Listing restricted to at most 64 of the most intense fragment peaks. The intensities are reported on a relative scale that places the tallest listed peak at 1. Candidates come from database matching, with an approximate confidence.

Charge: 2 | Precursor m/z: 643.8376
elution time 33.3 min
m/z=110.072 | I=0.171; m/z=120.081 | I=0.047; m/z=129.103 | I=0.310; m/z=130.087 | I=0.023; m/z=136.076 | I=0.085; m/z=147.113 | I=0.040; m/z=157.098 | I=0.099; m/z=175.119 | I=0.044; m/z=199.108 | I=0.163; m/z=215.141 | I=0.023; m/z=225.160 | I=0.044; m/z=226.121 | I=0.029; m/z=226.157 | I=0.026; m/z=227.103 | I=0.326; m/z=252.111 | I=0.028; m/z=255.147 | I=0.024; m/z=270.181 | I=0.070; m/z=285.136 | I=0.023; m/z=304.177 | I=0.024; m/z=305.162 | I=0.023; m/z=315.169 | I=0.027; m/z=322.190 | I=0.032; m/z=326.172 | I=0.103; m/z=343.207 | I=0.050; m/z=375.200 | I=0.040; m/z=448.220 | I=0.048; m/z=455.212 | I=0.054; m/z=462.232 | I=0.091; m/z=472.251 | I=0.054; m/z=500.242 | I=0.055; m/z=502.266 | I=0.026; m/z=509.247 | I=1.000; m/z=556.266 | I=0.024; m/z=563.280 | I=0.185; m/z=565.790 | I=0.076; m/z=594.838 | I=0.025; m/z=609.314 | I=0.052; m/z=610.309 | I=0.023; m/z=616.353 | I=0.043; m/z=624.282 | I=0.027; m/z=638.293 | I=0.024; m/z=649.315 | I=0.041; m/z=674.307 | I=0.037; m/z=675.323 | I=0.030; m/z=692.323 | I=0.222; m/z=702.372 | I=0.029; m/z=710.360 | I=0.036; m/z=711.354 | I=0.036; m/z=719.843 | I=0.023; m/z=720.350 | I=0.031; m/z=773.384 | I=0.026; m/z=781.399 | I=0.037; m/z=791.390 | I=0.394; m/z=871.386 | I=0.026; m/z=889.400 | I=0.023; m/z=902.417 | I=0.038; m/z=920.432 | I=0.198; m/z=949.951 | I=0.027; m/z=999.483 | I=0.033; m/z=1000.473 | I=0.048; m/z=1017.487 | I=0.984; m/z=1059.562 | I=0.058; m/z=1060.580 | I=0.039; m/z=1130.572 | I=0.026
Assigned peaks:
129.10  a2
130.09  y1-NH3
147.11  y1
157.10  b2
199.11  int(PE-CO)
227.10  int(PE)
270.18  b3
326.17  int(PEV)
375.20  y4
455.21  int(PEVE)
462.23  y5
500.24  y10-H2O^2+
509.25  y10^2+
556.27  int(PEVET)
563.28  y6
565.79  y11^2+
674.31  y7-H2O
692.32  y7
773.38  y8-H2O
791.39  y8
902.42  y9-H2O
920.43  y9
999.48  y10-H2O
1017.49  y10
1130.57  y11
Plausible peptides: {"GVIPEVETSGGNK": "firm"}
Matched intensity: 75% | Backbone bonds with an ion: 9 of 12 | Source protein: Transmembrane protein 184A (TMEM184A, Q6ZMB5) | Protein positions: 282-294 | Taxon: Homo sapiens | Precursor neutral mass: 1285.661 Da | Order not shown by the fragments: G1-V2, G10-N12

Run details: The sample was obtained from Homo sapiens. The fragments were produced by HCD.